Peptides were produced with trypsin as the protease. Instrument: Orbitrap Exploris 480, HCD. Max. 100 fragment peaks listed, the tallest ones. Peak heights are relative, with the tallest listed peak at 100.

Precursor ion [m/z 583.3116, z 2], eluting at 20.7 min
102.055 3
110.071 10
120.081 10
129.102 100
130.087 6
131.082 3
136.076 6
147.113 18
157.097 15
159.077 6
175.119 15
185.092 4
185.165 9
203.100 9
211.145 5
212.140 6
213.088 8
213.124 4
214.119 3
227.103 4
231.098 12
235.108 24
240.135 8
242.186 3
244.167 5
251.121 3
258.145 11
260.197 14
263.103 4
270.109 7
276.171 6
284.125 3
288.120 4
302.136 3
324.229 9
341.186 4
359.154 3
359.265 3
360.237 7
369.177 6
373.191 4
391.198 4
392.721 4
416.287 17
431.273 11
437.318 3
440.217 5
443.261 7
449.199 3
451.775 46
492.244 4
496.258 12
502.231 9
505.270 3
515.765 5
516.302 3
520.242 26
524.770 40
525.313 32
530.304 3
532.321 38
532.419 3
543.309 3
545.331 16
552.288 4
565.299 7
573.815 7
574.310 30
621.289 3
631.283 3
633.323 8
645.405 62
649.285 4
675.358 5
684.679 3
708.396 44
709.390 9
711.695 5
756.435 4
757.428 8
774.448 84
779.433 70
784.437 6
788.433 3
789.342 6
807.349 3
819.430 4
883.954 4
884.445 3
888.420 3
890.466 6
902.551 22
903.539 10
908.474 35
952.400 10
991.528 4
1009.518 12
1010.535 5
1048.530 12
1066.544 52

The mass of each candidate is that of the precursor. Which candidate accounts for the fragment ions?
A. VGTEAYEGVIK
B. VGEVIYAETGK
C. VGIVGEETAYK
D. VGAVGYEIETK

Selected: A, VGTEAYEGVIK. Totals of matched b and y ions: 15 for A, 5 for B, 5 for C and 5 for D.

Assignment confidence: high, 99%
Fragment assignments: 102.055 immonium E, 129.102 a(2), 130.087 y(1)-NH3, 131.082 int GT-CO, 136.076 immonium Y, 147.113 y(1), 157.097 b(2), 159.077 int GT, 213.088 int TE-H2O, 231.098 int TE, 235.108 int AY, 240.135 b(3)-H2O, 242.186 y(2)-H2O, 258.145 b(3), 260.197 y(2), 270.109 int GTE-H2O, 284.125 int TEA-H2O, 288.120 int GTE, 302.136 int TEA, 359.154 int GTEA, 359.265 y(3), 369.177 b(4)-H2O, 416.287 y(4), 440.217 b(5)-H2O, 496.258 y(9)-H2O 2+, 505.270 y(9) 2+, 524.770 y(10)-H2O 2+, 545.331 y(5), 574.310 precursor-H2O 2+, 621.289 b(6), 708.396 y(6), 779.433 y(7), 789.342 b(8)-H2O, 807.349 b(8), 888.420 b(9)-H2O, 890.466 y(8)-H2O, 908.474 y(8), 1009.518 y(9), 1048.530 y(10)-H2O, 1066.544 y(10)